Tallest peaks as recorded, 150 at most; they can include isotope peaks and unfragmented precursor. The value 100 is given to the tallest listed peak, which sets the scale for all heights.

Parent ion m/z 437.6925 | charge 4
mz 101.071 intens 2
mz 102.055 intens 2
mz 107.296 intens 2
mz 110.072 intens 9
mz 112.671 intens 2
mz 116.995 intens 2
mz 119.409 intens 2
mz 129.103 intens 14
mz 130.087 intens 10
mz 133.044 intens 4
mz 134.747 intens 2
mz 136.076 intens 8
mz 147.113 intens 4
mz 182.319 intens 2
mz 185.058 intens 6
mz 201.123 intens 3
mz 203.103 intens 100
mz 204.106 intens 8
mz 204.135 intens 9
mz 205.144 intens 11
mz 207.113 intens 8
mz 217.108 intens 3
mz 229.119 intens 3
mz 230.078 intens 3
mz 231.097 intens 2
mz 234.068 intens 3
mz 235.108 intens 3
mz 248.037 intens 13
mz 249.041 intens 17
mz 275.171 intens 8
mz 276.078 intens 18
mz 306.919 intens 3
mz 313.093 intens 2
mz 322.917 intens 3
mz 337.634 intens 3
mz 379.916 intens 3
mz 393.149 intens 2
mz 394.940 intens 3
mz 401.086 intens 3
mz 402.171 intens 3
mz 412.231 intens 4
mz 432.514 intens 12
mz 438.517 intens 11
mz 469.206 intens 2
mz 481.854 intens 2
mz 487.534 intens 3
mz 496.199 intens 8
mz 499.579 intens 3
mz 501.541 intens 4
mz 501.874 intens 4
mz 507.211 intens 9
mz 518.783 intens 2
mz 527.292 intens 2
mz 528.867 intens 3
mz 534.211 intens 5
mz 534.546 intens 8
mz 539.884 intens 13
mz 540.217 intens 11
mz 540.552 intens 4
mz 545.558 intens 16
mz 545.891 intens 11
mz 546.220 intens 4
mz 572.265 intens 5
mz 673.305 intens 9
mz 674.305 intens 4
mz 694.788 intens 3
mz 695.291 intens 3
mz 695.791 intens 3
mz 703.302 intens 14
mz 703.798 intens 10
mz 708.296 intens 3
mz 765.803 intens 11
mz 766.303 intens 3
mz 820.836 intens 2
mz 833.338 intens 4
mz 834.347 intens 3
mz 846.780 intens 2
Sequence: IDNC[Carbamidomethyl]RQQC[Carbamidomethyl]TC[Carbamidomethyl]HAGK, 0.99
Mods: carbamidomethylation on C4, carbamidomethylation on C8 and carbamidomethylation on C10
Elemental formula: C66H110N26O24S3
Precursor mass error: +3.5 ppm
Matched intensity: 34%
Cleavages seen: 10 of 13
Observed mass: 1746.741 Da
Residues the ladder does not order: C4-Q7
Interpreted peaks:
545.558  y13+++
129.103  y1-H2O
703.302  y11++
545.891  y13+++ 13C
703.798  y11++ 13C
130.087  y1-NH3
204.135  y2
507.211  y12+++
673.305  y6
110.072  Imm-H
534.546  b13+++
275.171  y3
572.265  y5
147.113  y1
133.044  Imm-C(cam)
412.231  y4
546.220  y13+++ 13C2
833.338  y7
674.305  y6 13C
695.291  y11-NH3++ 13C
695.791  y11-NH3++ 13C2
201.123  a2
834.347  y7 13C
694.788  y11-NH3++
229.119  b2
469.206  y11+++
101.071  Imm-Q

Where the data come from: Taxonomy: Homo sapiens. Conditions of this sample: material: colorectal tissue, microdissected cells (FFPE); clinical group: adenoma. Fragmentation method: HCD.